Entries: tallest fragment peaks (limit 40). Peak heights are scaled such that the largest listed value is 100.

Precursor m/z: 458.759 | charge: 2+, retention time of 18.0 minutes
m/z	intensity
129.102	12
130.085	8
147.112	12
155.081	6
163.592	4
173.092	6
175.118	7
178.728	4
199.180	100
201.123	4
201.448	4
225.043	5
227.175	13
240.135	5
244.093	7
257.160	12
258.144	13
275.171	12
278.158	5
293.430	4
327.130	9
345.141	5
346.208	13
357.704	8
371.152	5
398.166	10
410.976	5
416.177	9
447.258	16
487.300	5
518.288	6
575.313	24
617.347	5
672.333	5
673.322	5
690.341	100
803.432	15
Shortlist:
1. LIDGATAQK | 99%
Molecular formula: C39H69N11O14; Theoretical neutral mass: 915.5025 Da; Cleavages seen: 8 of 8; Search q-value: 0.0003; Stretches of unproven order: none
Peak labels:
129.102	12	y1-H2O
130.085	8	y1-NH3
147.112	12	y1
155.081	6	internal AT-H2O
163.592	4	?
173.092	6	internal AT
175.118	7	?
178.728	4	?
199.180	100	a2
201.123	4	?
201.448	4	?
225.043	5	?
227.175	13	b2
240.135	5	?
244.093	7	internal DGA
257.160	12	y2-H2O
258.144	13	y2-NH3
275.171	12	y2
278.158	5	?
293.430	4	?
327.130	9	?
345.141	5	internal DGAT
346.208	13	y3
357.704	8	?
371.152	5	?
398.166	10	?
410.976	5	?
416.177	9	?
447.258	16	y4
487.300	5	?
518.288	6	y5
575.313	24	y6
617.347	5	?
672.333	5	y7-H2O
673.322	5	y7-NH3
690.341	100	y7
803.432	15	y8

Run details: The sample was digested using trypsin. Setup: Q Exactive HF, HCD.